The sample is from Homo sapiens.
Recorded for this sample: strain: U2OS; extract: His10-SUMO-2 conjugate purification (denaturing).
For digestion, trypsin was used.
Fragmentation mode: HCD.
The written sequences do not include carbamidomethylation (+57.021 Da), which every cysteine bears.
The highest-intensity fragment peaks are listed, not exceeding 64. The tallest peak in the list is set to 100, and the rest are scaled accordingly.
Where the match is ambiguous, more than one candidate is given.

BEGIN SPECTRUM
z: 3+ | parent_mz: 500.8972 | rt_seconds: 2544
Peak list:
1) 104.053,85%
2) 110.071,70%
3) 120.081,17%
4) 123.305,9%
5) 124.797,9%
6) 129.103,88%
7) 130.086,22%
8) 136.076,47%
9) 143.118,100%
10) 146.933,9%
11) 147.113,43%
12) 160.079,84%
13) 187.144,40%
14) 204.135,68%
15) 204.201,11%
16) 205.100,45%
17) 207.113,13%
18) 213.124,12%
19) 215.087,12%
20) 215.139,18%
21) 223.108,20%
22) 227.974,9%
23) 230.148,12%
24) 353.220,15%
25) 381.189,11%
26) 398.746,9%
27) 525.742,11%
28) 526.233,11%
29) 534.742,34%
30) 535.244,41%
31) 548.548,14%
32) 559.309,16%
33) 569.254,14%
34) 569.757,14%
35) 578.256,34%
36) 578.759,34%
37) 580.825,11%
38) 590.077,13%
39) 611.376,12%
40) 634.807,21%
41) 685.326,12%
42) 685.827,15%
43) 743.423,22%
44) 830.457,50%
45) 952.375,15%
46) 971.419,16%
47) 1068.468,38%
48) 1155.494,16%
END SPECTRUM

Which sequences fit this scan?
MTLSPSYRMDDGK, 99%

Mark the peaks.
104.053 M immonium | 129.103 y1-H2O+ | 130.086 y1-NH3+ | 136.076 Y immonium | 147.113 y1+ | 204.135 y2+ | 205.100 a2+ | 215.087 b2-H2O+ | 525.742 b9-NH3++ | 526.233 y9-NH3++ | 534.742 y9++ | 535.244 y9++ 13C | 569.254 y10-H2O++ | 569.757 y10-H2O++ 13C | 578.256 y10++ | 578.759 y10++ 13C | 634.807 y11++ | 685.326 y12++ | 685.827 y12++ 13C | 971.419 y8+ | 1068.468 y9+ | 1155.494 y10+

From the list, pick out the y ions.
y1, y2, y8, y9, y10, y11 and y12.